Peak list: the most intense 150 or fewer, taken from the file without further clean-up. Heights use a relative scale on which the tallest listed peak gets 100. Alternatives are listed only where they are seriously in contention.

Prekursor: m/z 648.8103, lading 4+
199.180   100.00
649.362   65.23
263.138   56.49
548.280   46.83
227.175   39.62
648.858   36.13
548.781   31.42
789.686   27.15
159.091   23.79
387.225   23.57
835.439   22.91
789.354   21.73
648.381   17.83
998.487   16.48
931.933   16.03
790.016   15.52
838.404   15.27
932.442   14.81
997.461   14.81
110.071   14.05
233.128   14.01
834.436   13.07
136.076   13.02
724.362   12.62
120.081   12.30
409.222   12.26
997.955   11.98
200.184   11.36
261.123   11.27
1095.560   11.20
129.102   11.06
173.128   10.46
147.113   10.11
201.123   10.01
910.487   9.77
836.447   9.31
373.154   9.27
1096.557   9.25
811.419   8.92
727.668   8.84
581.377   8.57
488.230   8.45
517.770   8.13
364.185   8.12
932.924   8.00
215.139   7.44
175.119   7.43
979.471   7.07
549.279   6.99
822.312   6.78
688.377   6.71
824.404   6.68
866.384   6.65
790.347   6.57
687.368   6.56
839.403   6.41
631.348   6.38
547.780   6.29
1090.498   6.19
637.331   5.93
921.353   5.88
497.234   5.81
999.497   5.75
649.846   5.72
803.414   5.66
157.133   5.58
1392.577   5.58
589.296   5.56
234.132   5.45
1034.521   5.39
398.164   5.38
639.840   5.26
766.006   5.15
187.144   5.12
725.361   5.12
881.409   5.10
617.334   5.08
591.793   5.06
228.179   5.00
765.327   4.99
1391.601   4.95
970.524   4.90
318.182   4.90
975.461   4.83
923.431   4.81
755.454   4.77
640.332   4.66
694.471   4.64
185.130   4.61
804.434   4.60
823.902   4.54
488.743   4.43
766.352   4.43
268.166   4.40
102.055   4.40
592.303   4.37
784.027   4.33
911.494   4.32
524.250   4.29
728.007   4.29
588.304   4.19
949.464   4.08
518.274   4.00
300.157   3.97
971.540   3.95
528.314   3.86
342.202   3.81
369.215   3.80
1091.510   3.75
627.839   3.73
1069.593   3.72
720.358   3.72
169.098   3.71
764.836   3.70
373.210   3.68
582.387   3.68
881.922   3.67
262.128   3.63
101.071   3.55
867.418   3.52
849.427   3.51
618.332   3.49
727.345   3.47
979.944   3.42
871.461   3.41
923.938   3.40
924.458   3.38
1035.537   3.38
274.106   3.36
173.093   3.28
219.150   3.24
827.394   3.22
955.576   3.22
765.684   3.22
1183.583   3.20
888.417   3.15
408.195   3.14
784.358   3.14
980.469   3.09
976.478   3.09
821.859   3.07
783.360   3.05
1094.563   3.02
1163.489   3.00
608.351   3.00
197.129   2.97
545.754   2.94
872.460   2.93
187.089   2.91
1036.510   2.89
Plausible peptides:
* LIADWMTDGRTEIDHNSIDYAR, probability 99%
Modified residues: none
Chemical formula: C111H170N32O38S
Mass error: +1.8 ppm
Share of listed intensity explained: 35%
Cleavages seen: 15 of 21
Neutral mass: 2591.212 Da
Matched peaks: 175.119: y1, 409.222: y3, 524.250: y4, 637.331: y5, 724.362: y6, 838.404: y7, 975.461: y8, 488.230: y8++, 1090.498: y9, 545.754: y9++, 823.902: y14++, 881.409: y15++, 931.933: y16++, 997.461: y17++, 727.345: y18+++, 765.684: y19+++, 789.354: y20+++, 227.175: b2, 923.431: y16-NH3++, 199.180: a2, 300.157: int(IAD), 373.154: int(ADW), 102.055: imm E, 110.071: imm H, 136.076: imm Y, 159.091: imm W, 200.184: a2 isotope, 228.179: b2 isotope, 725.361: y6 isotope, 789.686: y20+++ isotope, 790.016: y20+++ 2nd isotope, 790.347: y20+++ 3rd isotope, 824.404: y14++ isotope, 839.403: y7 isotope, 923.938: y16-NH3++ isotope, 932.442: y16++ isotope, 997.955: y17++ isotope, 1091.510: y9 isotope

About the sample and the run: Enzymatic digestion was performed using trypsin. Instrument: Orbitrap Exploris 480, HCD.